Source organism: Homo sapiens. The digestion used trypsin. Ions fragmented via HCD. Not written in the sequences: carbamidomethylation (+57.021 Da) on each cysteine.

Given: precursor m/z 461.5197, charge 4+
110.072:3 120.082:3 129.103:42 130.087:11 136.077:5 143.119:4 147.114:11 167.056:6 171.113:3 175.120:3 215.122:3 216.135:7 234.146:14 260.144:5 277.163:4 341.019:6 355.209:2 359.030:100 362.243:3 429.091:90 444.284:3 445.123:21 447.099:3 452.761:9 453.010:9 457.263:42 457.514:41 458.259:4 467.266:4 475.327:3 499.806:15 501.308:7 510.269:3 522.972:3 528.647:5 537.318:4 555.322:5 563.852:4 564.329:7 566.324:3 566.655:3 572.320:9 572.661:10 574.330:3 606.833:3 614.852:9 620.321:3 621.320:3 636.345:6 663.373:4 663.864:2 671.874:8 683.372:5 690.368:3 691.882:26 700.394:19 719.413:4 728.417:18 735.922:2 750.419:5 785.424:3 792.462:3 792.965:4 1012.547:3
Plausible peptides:
* KMKLNTEVREIGPLSK | 0.99
Molecular formula: C80H143N23O24S
Calculated mass: 1842.0397 Da
Precursor error: +5.4 ppm
Matched intensity: 47%
Cleavages seen: 10 of 15
Source protein: Ephrin type-A receptor 7 (EPHA7, Q15375)
Organism: Homo sapiens
Measured neutral mass: 1842.050 Da
Identified fragments: 147.114: y1 +K, 234.146: y2 +S, 444.284: y4 +PL, 501.308: y5 +G, 499.806: y9 2+, 564.329: y10 2+ +E, 614.852: y11 2+ +T, 728.417: y13 2+ +LN, 792.462: y14 2+ +K, 528.647: y14 3+, 572.320: y15 3+ +M, 260.144: b2 +KM, 700.394: b12 2+, 467.266: b12 3+, 566.324: b15 3+ +PLS, 129.103: y1-H2O, 130.087: y1-NH3, 216.135: y2-H2O, 555.322: y10-H2O 2+, 719.413: y13-H2O 2+, 606.833: b10-NH3 2+, 663.373: b11-NH3 2+, 691.882: b12-NH3 2+, 457.263: prec-NH3 4+, 457.514: prec-NH3 4+ isotope, 566.655: b15 3+ isotope, 792.965: y14 2+ isotope